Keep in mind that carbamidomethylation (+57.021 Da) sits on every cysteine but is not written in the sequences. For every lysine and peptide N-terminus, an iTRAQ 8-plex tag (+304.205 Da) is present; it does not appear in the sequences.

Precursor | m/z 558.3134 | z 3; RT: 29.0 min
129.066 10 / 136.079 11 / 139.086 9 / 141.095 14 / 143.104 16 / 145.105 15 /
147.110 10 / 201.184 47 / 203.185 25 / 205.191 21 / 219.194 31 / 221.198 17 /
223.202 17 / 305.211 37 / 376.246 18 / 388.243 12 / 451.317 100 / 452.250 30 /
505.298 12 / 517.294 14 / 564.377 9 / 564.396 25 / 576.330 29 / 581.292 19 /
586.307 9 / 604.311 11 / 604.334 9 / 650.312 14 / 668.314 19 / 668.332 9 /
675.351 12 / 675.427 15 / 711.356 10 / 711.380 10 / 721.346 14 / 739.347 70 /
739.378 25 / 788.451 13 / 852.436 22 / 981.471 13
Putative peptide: M[+15.9949]ESALEQLK, probability 99%
Modified residues: oxidation on M1
Molecular formula: C58[13C]14H125N17[15N]2O23S
Monoisotopic mass: 1671.9327 Da
Precursor mass error: -8.5 ppm
Intensity explained: 49%
From protein: Transaldolase (TALDO1, A0ABI7W701)
Explained peaks:
mz,ion
451.317,y1
739.347,b4
305.211,intact tag
452.250,b1
564.396,y2
852.436,b5
581.292,b2
668.314,b3
675.427,y3-17
721.346,b4-18
650.312,b3-18
981.471,b6
675.351,b4-64
711.356,a4

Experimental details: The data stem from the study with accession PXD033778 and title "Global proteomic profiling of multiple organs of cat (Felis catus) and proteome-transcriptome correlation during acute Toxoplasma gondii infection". Species: Felis catus. Sample details: time: 7 days post-infection. Proteins were cut into peptides with trypsin. Instrument of acquisition: TripleTOF 5600.